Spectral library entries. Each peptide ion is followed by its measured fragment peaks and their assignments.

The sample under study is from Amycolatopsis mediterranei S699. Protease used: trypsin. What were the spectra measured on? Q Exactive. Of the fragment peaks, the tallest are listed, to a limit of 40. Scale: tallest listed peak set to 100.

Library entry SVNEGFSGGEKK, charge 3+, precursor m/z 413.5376
86.097 5
87.056 10 N immonium
88.040 3
102.055 7 E immonium
110.071 5
114.091 8
120.081 22 F immonium
129.102 19 y1-H2O
130.086 6 y1-NH3
141.102 3
147.112 8 y1
159.112 100 a2
169.097 3 b2-H2O
175.119 3
177.102 5
187.107 14 b2
199.071 6
208.247 3
216.098 16 internal NE-CO
226.082 6 internal NE-H2O
240.135 3
244.092 16 internal NE
275.207 9 y2
301.114 6 internal NEG
303.166 4 y6^2
331.123 3 internal SGGE
378.720 3
460.725 6 y9-H2O^2
469.734 3 y9^2
474.726 5
509.241 4
518.301 10
526.753 7 y10^2
560.313 6
605.325 19 y6
659.383 4
752.393 5 y7
809.414 26 y8
938.462 3 y9
948.451 3
Chance of being right: 99%

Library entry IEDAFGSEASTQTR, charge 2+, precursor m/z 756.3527
120.081 21 F immonium
157.133 5
175.119 9 y1
178.053 5
185.128 5
204.134 6
208.008 6
215.104 7
215.139 31 a2
243.133 26 b2
256.165 7
276.166 5 y2
277.118 5
314.171 12
316.113 13 internal EDA
334.139 6 internal DAF
358.160 42 b3
427.254 6
429.198 12 b4
463.181 7 internal EDAF
505.270 6 y4
592.302 15 y5
663.341 22 y6
751.014 5
753.363 5
792.383 13 y7
793.388 15
879.416 18 y8
880.420 25
919.423 6
936.437 61 y9
937.439 100
941.480 9
1083.501 23 y10
1084.509 55
1154.534 6 y11
1155.547 22
1269.571 7 y12
1270.570 42
1399.595 6
Chance of being right: 99%